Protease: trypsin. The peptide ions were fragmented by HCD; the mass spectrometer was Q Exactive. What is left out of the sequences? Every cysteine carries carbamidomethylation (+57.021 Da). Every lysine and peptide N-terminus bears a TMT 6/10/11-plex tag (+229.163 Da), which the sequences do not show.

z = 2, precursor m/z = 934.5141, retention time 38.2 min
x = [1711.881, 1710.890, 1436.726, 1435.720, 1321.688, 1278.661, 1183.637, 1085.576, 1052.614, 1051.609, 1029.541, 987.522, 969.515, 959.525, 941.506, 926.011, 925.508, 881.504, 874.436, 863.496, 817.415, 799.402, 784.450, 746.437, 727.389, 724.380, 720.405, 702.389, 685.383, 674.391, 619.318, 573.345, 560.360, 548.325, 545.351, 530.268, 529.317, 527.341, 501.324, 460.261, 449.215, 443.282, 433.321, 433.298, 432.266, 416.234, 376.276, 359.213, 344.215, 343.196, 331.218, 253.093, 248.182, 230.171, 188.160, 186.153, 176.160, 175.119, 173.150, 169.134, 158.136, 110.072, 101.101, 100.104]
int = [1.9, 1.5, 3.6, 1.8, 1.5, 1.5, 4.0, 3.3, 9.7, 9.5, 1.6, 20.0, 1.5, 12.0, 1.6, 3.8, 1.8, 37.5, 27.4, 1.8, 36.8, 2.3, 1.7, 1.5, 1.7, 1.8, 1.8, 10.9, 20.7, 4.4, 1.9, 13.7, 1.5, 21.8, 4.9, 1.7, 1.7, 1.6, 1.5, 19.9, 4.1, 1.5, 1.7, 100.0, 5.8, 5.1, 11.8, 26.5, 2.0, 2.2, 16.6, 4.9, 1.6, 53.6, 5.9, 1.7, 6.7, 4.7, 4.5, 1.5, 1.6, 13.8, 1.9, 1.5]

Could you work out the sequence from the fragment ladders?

The 2+ precursor ion, m/z 934.5141, has neutral mass 1867.014 Da.

Reading from the C-terminal end, the y series starts at water plus a proton (19.018):
y1 376.276: +357.258 = K(+229.16)
y2 433.298: +57.022 = G
y3 548.325: +115.027 = D
y4 685.383: +137.058 = H
y5 784.450: +99.067 = V
y6 881.504: +97.054 = P
y8 1051.609: +170.105 = tentatively A + V, or G + L/I, order unknown
Spacing between the final y ion and MH+: 816.41 = an unresolved gap

b series read N-terminus first; origin at a proton (1.007):
b1 359.213: +358.206 = E with the terminal +229.16
b2 460.261: +101.048 = T
b3 573.345: +113.084 = L/I
b4 702.389: +129.044 = E
b5 817.415: +115.026 = D
b6 874.436: +57.021 = G
b7 987.522: +113.086 = L/I
b9 1183.637: +196.115 = tentatively P + V, order unknown
b11 1435.720: +252.083 = tentatively D + H, order unknown
Remainder from the last b ion to MH+ minus water: 414.29 = tentatively G + K(+229.16), order unknown

The peptide comes out as ETLEDGLPVHDGK, calculated mass 1867.009 Da. The steps do not tell L from I, so the letters chosen there are not shown by the ladders.

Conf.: confident, 99%
What each peak is: 110.072 [imm H] | 230.171 [whole tag] | 253.093 [HD internal] | 331.218 [a1] | 359.213 [b1] | 376.276 [y1] | 432.266 [a2] | 433.298 [y2] | 449.215 [PVHD internal] | 460.261 [b2] | 545.351 [a3] | 548.325 [y3] | 573.345 [b3] | 674.391 [a4] | 685.383 [y4] | 702.389 [b4] | 784.450 [y5] | 799.402 [b5-H2O] | 817.415 [b5] | 863.496 [y6-H2O] | 874.436 [b6] | 881.504 [y6] | 925.508 [precursor-H2O(2+)] | 926.011 [precursor-H2O(2+) M+1] | 959.525 [a7] | 969.515 [b7-H2O] | 987.522 [b7] | 1051.609 [y8] | 1052.614 [y8 M+1] | 1183.637 [b9] | 1278.661 [y10-NH3] | 1435.720 [b11]